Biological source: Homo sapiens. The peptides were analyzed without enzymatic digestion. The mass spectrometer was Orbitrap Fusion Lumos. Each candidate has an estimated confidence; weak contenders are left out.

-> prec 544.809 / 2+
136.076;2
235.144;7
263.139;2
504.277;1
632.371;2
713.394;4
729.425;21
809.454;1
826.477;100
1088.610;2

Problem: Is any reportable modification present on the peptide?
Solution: No, nothing to report.

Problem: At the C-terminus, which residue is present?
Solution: The residue is leucine or isoleucine (L/I).

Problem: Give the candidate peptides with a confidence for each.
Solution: YVPPKSREL
Reliability: 99%

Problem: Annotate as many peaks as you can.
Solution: 136.076 -> imm Y | 235.144 -> a2 | 263.139 -> b2 | 504.277 -> y4 | 632.371 -> y5 | 729.425 -> y6 | 809.454 -> y7-NH3 | 826.477 -> y7 | 1088.610 -> prec

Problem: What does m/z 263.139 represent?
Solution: m/z: 263.139 | Ion: b2 | Description: the first 2 residues (YV), charge 1+

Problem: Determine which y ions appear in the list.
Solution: y4, y5, y6 and y7.